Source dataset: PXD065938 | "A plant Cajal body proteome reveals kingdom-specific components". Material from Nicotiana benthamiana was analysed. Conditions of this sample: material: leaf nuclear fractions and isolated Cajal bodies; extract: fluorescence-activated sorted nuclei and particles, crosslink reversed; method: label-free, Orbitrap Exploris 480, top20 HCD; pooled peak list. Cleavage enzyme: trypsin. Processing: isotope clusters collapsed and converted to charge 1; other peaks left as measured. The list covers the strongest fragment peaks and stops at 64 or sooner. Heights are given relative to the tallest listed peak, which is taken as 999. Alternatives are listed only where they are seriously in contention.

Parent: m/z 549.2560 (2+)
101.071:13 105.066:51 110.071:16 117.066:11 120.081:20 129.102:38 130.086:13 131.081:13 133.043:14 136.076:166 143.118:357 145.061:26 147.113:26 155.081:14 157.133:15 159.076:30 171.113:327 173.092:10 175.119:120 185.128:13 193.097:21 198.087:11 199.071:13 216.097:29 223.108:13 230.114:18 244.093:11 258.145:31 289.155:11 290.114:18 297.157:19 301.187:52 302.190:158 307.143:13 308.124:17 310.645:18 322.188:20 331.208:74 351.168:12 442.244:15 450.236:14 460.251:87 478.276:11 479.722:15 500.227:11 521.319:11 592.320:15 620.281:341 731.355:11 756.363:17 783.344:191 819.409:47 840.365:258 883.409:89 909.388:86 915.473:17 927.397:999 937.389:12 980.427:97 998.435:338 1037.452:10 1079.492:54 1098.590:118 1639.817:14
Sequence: VASGYC[Carbamidomethyl]EGVR (prob. 99%)
PTMs: carbamidomethylation on C6
Formula: C45H72N14O16S
Calculated monoisotopic mass: 1096.4971 Da
Mass error: +0.3 ppm
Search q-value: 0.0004
Neutral mass: 1096.497 Da
Residues the ladder does not order: G8-V9
Peak assignments:
- internal-SG-CO, 117.066
- internal-AS-CO, 131.081
- immonium C(cam), 133.043
- immonium Y, 136.076
- a2, 143.118
- internal-SG, 145.061
- internal-AS, 159.076
- b2, 171.113
- y1, 175.119
- internal-ASG-H2O, 198.087
- internal-ASG, 216.097
- b3, 258.145
- internal-SGY-H2O, 290.114
- b4-H2O, 297.157
- internal-SGY, 308.124
- y5++, 310.645
- y3, 331.208
- y4-H2O, 442.244
- y4, 460.251
- y5, 620.281
- y6, 783.344
- y7, 840.365
- y8-H2O, 909.388
- y8, 927.397
- y9-H2O, 980.427
- y9, 998.435